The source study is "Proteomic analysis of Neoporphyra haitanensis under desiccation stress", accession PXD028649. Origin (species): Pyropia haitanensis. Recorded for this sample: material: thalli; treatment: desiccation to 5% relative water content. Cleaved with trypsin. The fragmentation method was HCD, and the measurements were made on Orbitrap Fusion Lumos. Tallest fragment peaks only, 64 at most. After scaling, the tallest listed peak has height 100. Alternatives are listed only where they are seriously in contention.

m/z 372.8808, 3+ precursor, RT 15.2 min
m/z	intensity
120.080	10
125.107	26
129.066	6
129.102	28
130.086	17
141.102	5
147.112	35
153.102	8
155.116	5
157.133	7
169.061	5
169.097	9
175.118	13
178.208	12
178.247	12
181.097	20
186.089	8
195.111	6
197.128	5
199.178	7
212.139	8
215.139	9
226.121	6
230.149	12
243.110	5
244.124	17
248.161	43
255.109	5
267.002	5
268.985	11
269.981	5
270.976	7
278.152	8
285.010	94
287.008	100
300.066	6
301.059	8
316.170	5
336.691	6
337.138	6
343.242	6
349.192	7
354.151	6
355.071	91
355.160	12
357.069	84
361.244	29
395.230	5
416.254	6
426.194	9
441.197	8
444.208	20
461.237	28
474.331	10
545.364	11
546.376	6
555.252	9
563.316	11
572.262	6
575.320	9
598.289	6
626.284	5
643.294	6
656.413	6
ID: KDEAQALLTK [0.99]
Molecular formula: C48H85N13O17; Intensity explained: 27%; Neutral mass: 1115.621 Da
Labelled peaks: 129.102: y1-H2O, 130.086: y1-NH3, 147.112: y1, 226.121: b2-H2O, 230.149: y2-H2O, 244.124: b2, 248.161: y2, 355.160: b3-H2O, 361.244: y3, 426.194: b4-H2O, 444.208: b4, 474.331: y4, 545.364: y5, 572.262: b5, 626.284: b6-NH3, 643.294: b6